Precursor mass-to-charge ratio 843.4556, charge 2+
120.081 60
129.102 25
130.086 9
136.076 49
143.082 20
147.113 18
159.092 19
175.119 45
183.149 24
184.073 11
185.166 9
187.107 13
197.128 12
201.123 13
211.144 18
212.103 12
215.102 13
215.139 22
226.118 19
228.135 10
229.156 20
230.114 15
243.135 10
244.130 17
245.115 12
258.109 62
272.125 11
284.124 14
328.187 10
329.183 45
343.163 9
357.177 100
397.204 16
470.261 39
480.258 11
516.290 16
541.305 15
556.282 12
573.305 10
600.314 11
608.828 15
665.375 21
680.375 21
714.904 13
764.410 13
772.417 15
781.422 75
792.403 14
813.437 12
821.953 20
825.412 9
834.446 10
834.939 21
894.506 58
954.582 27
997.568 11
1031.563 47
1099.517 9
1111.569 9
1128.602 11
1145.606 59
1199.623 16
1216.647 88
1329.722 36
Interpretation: [Carbamyl]-VDVIANHITSLYAAR (confidence 0.90)
Mass error: +4.1 ppm
Cleavages seen: 11 of 14
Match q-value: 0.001
From protein: NAD-specific glutamate dehydrogenase (GDH2, A0ABP0B150)
Residues whose order the peaks leave open: S10-L11, Y12-A14
Matched peaks:
120.081 60 ?
129.102 25 ?
130.086 9 ?
136.076 49 immonium Y
143.082 20 b1
147.113 18 ?
159.092 19 ?
175.119 45 y1
183.149 24 ?
184.073 11 ?
185.166 9 ?
187.107 13 int(DV-CO)
197.128 12 int(IT-H2O)
201.123 13 int(SL)
211.144 18 ?
212.103 12 ?
215.102 13 int(DV)
215.139 22 int(IT)
226.118 19 ?
228.135 10 ?
229.156 20 ?
230.114 15 a2
243.135 10 ?
244.130 17 ?
245.115 12 ?
258.109 62 b2
272.125 11 ?
284.124 14 ?
328.187 10 int(DVI)
329.183 45 a3
343.163 9 ?
357.177 100 b3
397.204 16 ?
470.261 39 b4
480.258 11 y4
516.290 16 y9(2+)
541.305 15 b5
556.282 12 ?
573.305 10 y10(2+)
600.314 11 y11-NH3(2+)
608.828 15 y11(2+)
665.375 21 y12(2+)
680.375 21 y6
714.904 13 y13(2+)
764.410 13 a7
772.417 15 y14(2+)
781.422 75 y7
792.403 14 b7
813.437 12 ?
821.953 20 ?
825.412 9 ?
834.446 10 parent-H2O(2+)
834.939 21 parent-NH3(2+)
894.506 58 y8
954.582 27 ?
997.568 11 ?
1031.563 47 y9
1099.517 9 ?
1111.569 9 ?
1128.602 11 ?
1145.606 59 y10
1199.623 16 y11-NH3
1216.647 88 y11
1329.722 36 y12

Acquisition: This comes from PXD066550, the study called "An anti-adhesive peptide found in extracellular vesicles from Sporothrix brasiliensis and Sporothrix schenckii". The specimen is from Sporothrix sp. The digest was prepared with trypsin. Instrument: Orbitrap Exploris 480 (fragmentation by HCD).